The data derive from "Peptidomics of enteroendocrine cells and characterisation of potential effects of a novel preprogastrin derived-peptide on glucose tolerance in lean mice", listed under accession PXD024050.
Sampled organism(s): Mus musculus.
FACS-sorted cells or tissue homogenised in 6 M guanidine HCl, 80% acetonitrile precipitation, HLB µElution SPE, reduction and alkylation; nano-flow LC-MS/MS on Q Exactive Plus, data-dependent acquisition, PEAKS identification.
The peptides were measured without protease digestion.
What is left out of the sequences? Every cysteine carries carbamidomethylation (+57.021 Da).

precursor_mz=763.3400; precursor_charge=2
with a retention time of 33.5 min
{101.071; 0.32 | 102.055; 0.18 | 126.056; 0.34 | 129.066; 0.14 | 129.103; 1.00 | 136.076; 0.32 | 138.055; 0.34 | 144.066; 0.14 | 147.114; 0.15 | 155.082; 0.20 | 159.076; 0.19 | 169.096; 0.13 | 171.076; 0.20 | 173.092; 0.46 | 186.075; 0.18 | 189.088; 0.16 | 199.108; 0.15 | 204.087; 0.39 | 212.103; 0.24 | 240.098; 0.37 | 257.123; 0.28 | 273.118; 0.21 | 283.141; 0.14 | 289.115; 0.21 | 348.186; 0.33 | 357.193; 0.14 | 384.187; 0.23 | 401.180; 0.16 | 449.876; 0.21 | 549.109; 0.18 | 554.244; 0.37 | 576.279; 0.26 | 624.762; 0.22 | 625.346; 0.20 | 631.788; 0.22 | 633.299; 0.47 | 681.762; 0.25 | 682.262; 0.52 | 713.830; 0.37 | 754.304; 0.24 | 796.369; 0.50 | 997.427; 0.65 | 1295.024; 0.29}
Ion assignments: y4 = 348.186, y6 +PM = 576.279, y7 +G = 633.299, y8 +Y = 796.369, b3 +SGQ = 273.118, b4 +Q = 401.180, y11-H2O++ = 554.244, internal-PMK = 357.193, Q immonium = 101.071, Y immonium = 136.076
Suggested sequence: SGQQQSNYGPMKGGS
Posterior probability: 0.99
Mods: none
Molecular formula: C61H96N20O24S
Error: +1.8 ppm
Intensity explained: 25%
Bond coverage: 6 of 14
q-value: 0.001
Measured neutral mass: 1524.665 Da
Residues the ladder does not order: S1-Q3, Q5-N7, P10-M11, K12-S15